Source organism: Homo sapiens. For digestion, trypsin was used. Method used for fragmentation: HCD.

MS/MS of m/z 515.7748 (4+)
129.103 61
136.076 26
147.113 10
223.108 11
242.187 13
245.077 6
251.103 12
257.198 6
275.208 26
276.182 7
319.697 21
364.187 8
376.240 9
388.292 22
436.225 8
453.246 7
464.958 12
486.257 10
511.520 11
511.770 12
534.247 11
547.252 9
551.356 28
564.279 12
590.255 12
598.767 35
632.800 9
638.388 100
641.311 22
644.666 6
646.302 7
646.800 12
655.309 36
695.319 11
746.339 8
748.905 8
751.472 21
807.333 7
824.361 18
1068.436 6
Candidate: KSGYQMEKDELLSYIKK - 99%
PTMs: none
Theoretical neutral mass: 2059.0660 Da
Precursor error: +2.0 ppm
Bonds covered: 12 of 16
Measured neutral mass: 2059.070 Da
Stretches of unproven order: S2-Q5, K8-D9
Fragment annotation:
129.103: y(1)-H2O
136.076: immonium Y
147.113: y(1)
223.108: int(SY-CO)
242.187: int(IK)
245.077: int(DE)
251.103: int(SY)
257.198: y(2)-H2O
275.208: y(2)
276.182: y(4)²⁺
319.697: y(5)²⁺
364.187: int(LSY)
376.240: y(6)²⁺
388.292: y(3)
486.257: int(KDEL)
511.520: parent-NH3⁴⁺
511.770: parent-NH3⁴⁺ M+1
534.247: b(9)²⁺
547.252: b(5)-NH3
551.356: y(4)
564.279: b(5)
590.255: b(10)-NH3²⁺
598.767: b(10)²⁺
638.388: y(5)
644.666: y(16)³⁺
646.302: b(11)-H2O²⁺
646.800: b(11)-NH3²⁺
655.309: b(11)²⁺
695.319: b(6)
748.905: y(12)²⁺
751.472: y(6)
807.333: b(7)-NH3
824.361: b(7)